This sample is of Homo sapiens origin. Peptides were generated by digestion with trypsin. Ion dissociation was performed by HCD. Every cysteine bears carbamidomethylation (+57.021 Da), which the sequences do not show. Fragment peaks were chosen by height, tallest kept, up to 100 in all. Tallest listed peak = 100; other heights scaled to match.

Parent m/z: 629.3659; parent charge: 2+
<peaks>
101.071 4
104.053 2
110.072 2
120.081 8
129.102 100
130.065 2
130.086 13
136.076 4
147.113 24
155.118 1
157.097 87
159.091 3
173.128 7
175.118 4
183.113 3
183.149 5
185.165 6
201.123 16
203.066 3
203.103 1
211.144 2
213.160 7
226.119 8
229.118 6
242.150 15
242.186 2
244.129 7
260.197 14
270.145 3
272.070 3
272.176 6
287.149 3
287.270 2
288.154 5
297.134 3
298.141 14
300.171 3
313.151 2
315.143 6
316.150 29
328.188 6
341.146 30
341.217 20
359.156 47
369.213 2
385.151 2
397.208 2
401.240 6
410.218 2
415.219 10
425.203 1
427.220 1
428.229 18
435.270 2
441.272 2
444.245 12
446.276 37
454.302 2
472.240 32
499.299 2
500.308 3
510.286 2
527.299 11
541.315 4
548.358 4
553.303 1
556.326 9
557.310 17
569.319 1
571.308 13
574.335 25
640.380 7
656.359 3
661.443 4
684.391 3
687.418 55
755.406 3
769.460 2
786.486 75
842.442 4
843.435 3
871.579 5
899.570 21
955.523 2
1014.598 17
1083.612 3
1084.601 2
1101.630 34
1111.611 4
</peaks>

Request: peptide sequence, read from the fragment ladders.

Precursor at m/z 629.3659 and 2+, hence neutral mass 1256.717 Da.

The y ladder begins at 19.018 (water plus a proton) and is read from the C-terminus:
y1 147.113: +128.095 = K
y2 260.197: +113.084 = L/I
y3 446.276: +186.079 = W
y4 574.335: +128.059 = Q
y5 687.418: +113.083 = L/I
y6 786.486: +99.068 = V
y7 899.570: +113.084 = L/I
y8 1014.598: +115.028 = D
y9 1101.630: +87.032 = S
Spacing between the final y ion and MH+: 156.09 = a mass that would fit R, or G + V

b ions: N-terminus first, starting mass one proton (1.007):
b? 157.097: +156.090 = a mass that would fit R, or G + V
b? 244.129: +87.032 = S
b? 359.156: +115.027 = D
b? 472.240: +113.084 = L/I
b? 571.308: +99.068 = V
b? 684.391: +113.083 = L/I
b? 1111.611: +427.220 = a gap of unknown composition
Difference between MH+ less water and the last b ion: 128.10 = K

Combined: <gap 156.090>SDLVLQWLK. These steps give only the mass of each gap. Read L as L or I.

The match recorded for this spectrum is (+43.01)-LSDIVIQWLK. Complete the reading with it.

156.090 Da is (+43.01)-L, whose residues add up to 156.090.
Its calculated mass is 1256.713 Da, and the precursor gives 1256.717.

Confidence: very strong
Explained peaks:
129.102  a1
157.097  b1
786.486  y6
687.418  y5
359.156  b3
446.276  y3
1101.630  y9
472.240  b4
341.146  b3-H2O
316.150  int(SDI)
574.335  y4
147.113  y1
899.570  y7
341.217  int(VIQ)
428.229  int(IQW)
557.310  y4-NH3
1014.598  y8
201.123  int(DI-CO)
242.150  int(IQ)
298.141  int(SDI-H2O)
260.197  y2
130.086  y1-NH3
571.308  b5
444.245  a4
527.299  int(VIQW)
415.219  int(SDIV)
556.326  y4-H2O
226.119  b2-H2O
213.160  int(IV)
244.129  b2
185.165  int(IV-CO)
272.176  int(WL-CO)
328.188  int(DIV)
229.118  int(DI)
315.143  int(QW)
1111.611  b9
541.315  int(IQWL)
101.071  Q immonium
159.091  W immonium
203.066  int(SD)
287.149  int(QW-CO)
300.171  int(WL)
684.391  b6
1083.612  y9-H2O
454.302  int(IVIQ)
242.186  y2-H2O
769.460  y6-NH3
1084.601  y9-NH3
441.272  int(DIVI)
553.303  b5-H2O